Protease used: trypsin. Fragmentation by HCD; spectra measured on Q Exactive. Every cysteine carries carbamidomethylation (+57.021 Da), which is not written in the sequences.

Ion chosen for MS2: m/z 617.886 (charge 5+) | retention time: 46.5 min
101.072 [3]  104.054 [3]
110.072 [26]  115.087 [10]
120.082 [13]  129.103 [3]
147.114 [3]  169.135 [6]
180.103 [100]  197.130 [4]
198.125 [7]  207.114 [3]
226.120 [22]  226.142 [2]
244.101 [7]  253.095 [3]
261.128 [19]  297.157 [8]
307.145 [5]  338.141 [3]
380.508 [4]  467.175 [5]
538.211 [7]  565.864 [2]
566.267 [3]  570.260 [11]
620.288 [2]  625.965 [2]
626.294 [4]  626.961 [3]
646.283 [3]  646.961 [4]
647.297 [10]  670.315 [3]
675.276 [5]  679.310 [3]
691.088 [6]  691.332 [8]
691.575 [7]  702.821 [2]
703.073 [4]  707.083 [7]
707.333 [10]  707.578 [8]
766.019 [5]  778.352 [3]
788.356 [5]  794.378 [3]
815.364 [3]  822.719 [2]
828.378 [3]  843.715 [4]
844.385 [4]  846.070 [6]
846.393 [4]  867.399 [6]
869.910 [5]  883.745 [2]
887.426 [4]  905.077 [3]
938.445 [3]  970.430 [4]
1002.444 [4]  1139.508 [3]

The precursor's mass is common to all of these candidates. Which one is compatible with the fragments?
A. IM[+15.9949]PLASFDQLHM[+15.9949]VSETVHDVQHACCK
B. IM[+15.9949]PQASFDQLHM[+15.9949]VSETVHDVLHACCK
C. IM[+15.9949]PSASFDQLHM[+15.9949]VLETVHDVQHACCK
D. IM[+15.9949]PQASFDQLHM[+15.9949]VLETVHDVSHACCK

IM[+15.9949]PQASFDQLHM[+15.9949]VSETVHDVLHACCK, option B. The matched b and y ions number 7 for A, 18 for B, 8 for C and 11 for D.

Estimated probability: 0.99
Labelled peaks: Imm-Q at 101.072, Imm-M at 104.054, Imm-H at 110.072, Imm-F at 120.082, y1-H2O at 129.103, y1 at 147.114, b2-CH4SO at 197.130, b2 at 261.128, internal PQA at 297.157, y2 at 307.145, y5++ at 338.141, y9+++ at 380.508, y3 at 467.175, y4 at 538.211, y24^5 at 565.864, y9++ at 570.260, b6-H2O at 626.294, internal PQASFD at 646.283, y16+++ at 646.961, y11++ at 670.315, y5 at 675.276, y13++ at 778.352, y6 at 788.356, y21+++ at 843.715, y22+++ at 867.399, y7 at 887.426, y8 at 1002.444, y9 at 1139.508